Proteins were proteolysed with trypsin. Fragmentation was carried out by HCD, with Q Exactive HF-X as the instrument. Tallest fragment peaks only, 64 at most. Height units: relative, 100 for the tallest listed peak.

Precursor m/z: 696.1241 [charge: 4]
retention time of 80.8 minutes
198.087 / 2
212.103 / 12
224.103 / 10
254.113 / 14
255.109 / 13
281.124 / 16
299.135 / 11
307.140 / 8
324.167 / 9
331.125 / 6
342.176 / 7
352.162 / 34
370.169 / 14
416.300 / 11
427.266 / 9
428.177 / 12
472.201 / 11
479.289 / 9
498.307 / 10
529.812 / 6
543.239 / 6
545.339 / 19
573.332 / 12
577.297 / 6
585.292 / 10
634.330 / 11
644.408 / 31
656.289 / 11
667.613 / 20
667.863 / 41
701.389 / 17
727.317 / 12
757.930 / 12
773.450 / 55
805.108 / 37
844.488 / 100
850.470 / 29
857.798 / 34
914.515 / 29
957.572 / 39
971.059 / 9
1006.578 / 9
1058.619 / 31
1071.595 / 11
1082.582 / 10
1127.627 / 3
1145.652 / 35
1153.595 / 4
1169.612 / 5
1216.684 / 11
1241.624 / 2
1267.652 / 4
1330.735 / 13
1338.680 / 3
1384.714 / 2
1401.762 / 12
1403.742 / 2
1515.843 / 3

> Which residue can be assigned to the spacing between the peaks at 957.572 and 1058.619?
The distance between the peaks is 101.047, which fits the residue mass of threonine (T), 101.048.

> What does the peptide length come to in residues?
28 residues.

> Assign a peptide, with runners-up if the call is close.
GGPSAGDVEAIKNAIANASTLAEVERLK
Estimated probability: 99%

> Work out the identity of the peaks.
- b3, 212.103
- b4-H2O, 281.124
- b4, 299.135
- internal-SAGD, 331.125
- a5, 342.176
- b5-H2O, 352.162
- b5, 370.169
- y3, 416.300
- internal-AIKN, 427.266
- internal-PSAGD, 428.177
- y8 2+, 479.289
- internal-VERL, 498.307
- y9 2+, 529.812
- y4, 545.339
- y10 2+, 573.332
- y5, 644.408
- y26 4+, 667.613
- y26 4+ iso1, 667.863
- y13 2+, 701.389
- y14 2+, 757.930
- y6, 773.450
- y7, 844.488
- y16 2+, 850.470
- y17 2+, 914.515
- y8, 957.572
- y18 2+, 971.059
- y19 2+, 1006.578
- y9, 1058.619
- y10, 1145.652
- y11, 1216.684
- y12, 1330.735
- y13, 1401.762